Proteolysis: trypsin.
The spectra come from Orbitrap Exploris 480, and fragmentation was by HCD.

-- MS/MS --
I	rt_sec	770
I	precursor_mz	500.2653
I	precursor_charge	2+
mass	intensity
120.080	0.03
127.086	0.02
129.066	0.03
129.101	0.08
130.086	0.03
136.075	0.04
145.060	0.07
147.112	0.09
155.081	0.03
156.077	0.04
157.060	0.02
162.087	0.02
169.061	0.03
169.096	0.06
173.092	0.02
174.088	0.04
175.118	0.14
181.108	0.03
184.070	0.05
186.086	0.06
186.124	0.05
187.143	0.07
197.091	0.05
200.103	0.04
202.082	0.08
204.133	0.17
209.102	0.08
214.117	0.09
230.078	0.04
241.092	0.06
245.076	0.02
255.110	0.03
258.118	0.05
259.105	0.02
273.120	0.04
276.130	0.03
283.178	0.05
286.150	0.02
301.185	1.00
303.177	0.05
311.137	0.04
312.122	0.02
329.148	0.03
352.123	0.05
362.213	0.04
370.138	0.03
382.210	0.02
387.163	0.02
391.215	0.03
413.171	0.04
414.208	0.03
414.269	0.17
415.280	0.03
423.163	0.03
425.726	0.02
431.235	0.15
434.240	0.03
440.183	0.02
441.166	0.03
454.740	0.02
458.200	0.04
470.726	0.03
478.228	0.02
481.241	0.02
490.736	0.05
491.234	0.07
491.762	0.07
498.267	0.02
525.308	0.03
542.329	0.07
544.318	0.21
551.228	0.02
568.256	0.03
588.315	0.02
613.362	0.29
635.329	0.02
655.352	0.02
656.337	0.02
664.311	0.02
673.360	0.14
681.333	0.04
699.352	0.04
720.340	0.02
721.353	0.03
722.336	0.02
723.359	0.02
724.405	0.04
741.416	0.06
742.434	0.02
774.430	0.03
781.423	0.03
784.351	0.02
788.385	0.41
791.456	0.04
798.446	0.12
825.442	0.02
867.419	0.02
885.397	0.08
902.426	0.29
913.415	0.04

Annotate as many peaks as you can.
301.19,y_3
613.36,y_6
414.27,y_4
204.13,y_2
798.45,y_8
147.11,y_1
129.10,y_1-H2O
202.08,b_3
145.06,int. GS
542.33,y_5
186.09,int. GQ
241.09,b_4-H2O
741.42,y_7
184.07,b_3-H2O
186.12,y_2-H2O
283.18,y_3-H2O
273.12,int. SGQ
200.10,int. QA
681.33,b_8-H2O
724.41,y_7-NH3
174.09,a_3
458.20,b_6
699.35,b_8
255.11,int. SGQ-H2O
130.09,y_1-NH3
370.14,b_5-NH3
155.08,int. PG
525.31,y_5-NH3
568.26,b_7-H2O
441.17,b_6-NH3
434.24,y_9-H2O^2+
391.22,y_8-NH3^2+
781.42,y_8-NH3
259.11,b_4
127.09,int. PG-CO
387.16,b_5
440.18,b_6-H2O

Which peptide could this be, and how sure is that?
GGSGQAQLPGK
P(correct): 99%
Runners-up: none

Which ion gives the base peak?
At m/z 301.185 the ion is y_3, which denotes the last 3 residues (PGK), charge 1+.

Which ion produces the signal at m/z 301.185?
You are looking at y_3 at m/z 301.185, which corresponds to the last 3 residues (PGK), charge 1+.